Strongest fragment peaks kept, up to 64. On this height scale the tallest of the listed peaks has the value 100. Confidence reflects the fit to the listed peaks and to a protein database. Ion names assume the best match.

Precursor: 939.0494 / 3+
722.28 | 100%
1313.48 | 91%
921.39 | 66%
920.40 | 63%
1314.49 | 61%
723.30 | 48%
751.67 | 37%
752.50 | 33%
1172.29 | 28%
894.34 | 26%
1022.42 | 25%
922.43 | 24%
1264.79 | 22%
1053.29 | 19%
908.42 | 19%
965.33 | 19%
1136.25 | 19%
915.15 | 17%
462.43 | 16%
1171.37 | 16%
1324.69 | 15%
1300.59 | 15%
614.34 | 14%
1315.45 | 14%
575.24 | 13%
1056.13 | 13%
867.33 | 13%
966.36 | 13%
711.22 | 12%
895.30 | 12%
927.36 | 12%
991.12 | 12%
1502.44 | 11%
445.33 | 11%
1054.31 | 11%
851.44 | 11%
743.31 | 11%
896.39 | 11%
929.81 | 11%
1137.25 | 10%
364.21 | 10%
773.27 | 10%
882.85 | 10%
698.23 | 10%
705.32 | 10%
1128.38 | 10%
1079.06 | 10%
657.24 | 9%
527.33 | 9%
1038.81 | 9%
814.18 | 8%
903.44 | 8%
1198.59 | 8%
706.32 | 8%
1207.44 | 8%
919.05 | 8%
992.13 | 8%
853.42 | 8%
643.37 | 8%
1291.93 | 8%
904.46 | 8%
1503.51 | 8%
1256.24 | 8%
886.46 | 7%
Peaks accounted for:
y5	575.24
y6	722.28
y7	851.44
y9	1053.29
y9++	527.33
y11	1313.48
y11++	657.24
y15++	915.15
y16++	965.33
y19++	1136.25
y20++	1171.37
y21++	1207.44
y22++	1264.79
b8	773.27
b9	886.46
b12++	614.34
b14	1502.44
b14++	751.67
y8-H2O	920.40
y23-NH3++	1291.93
y6 M+1	723.30
y9 M+1	1054.31
y11 M+1	1314.49
b14 M+1	1503.51
Best hit: TDADAADLITSDC(+57.02)DPYDSEFITGER + a calcium ion in place of two protons (+37.947 Da) (site open) [good]
Protein: Isocitrate lyase (aceA, P0A9G6)
Position in protein: 233-257
Organism: Escherichia coli

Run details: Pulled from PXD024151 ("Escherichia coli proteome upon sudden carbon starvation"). The sample was taken from Escherichia coli. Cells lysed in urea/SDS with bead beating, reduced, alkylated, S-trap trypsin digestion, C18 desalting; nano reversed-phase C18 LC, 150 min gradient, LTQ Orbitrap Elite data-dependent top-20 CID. Digestion of the proteins employed trypsin. Fragmentation: CID; instrument: LTQ Orbitrap Elite. Expect fragment mass errors of up to 0.5 m/z.